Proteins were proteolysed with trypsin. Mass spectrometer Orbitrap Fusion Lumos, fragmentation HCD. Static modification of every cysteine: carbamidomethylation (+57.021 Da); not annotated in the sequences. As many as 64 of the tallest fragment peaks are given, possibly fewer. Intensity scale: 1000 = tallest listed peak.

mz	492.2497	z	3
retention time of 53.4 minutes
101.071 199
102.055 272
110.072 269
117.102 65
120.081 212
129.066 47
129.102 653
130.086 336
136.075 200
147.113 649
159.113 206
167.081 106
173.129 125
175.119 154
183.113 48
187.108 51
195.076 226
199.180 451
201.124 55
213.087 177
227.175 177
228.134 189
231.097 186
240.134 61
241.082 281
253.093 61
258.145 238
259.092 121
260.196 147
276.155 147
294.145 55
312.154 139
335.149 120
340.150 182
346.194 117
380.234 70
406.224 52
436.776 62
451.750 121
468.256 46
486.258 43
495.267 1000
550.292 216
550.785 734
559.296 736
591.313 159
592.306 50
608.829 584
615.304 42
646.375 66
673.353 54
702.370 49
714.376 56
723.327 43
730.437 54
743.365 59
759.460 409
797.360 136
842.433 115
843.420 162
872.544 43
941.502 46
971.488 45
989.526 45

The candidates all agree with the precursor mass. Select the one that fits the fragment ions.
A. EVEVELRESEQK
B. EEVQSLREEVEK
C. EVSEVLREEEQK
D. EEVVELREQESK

Answer: B
How many b and y ions match? 3 for A, 11 for B, 2 for C and 5 for D.

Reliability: confident, 99%
Fragment assignments: 101.071 imm. Q, 102.055 a1, 129.102 y1-H2O, 130.086 y1-NH3, 147.113 y1, 173.129 int(SL-CO), 183.113 int(SL-H2O), 201.124 int(SL), 228.134 int(VQ), 231.097 a2, 241.082 b2-H2O, 258.145 y2-H2O, 259.092 b2, 276.155 y2, 340.150 b3-H2O, 406.224 y10³⁺, 451.750 y7²⁺, 486.258 y4-H2O, 495.267 y8²⁺, 550.292 y9-H2O²⁺, 550.785 y9-NH3²⁺, 559.296 y9²⁺, 608.829 y10²⁺, 615.304 y5-H2O, 673.353 y11²⁺, 842.433 b7, 971.488 b8, 989.526 y8